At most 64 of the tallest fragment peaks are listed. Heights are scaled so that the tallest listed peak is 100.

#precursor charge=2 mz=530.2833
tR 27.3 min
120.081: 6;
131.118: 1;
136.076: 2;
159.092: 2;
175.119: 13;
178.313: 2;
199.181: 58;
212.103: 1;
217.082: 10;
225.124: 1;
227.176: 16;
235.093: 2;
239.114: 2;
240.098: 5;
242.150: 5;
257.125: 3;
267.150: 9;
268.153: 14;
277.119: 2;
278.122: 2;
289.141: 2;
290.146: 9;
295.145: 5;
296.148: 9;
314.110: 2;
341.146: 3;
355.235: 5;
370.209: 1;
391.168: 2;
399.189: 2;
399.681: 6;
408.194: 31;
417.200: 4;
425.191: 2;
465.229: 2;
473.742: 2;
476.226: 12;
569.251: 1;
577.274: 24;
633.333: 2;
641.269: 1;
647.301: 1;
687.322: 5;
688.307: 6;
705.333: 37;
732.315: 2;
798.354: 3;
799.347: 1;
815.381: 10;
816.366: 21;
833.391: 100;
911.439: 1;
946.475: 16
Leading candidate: IIQQTWN[+0.9840]R (confidence 0.99)
Modified residues: deamidation on N7; Formula: C47H74N14O14; Monoisotopic mass: 1058.5509 Da; Mass error: +1.1 ppm; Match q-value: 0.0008; Species: Homo sapiens; Precursor neutral mass: 1058.552 Da; Residues the ladder does not order: none
Matched peaks: y1 175.12; y2 290.15; y3 476.23; y4 577.27; y4++ 289.14; y5 705.33; y6 833.39; y6++ 417.20; y7 946.48; y7++ 473.74; b2 227.18; b3 355.24; y5-H2O 687.32; y5-NH3 688.31; y6-H2O 815.38; y6-NH3 816.37; y6-H2O++ 408.19; y7-NH3++ 465.23; a2 199.18; internal-IQ 242.15; internal-QQ 257.13; internal-IQQ 370.21; W immonium 159.09

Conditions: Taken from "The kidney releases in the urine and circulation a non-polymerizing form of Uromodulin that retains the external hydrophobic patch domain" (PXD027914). Taxon: Homo sapiens. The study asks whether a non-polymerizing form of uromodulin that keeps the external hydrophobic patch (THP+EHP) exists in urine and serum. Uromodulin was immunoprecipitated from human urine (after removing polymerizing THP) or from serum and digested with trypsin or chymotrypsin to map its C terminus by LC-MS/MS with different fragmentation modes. Sample details: method: Orbitrap Fusion Lumos, trypsin digest, EThcD. Protein digestion was performed with trypsin. Fragmentation by HCD.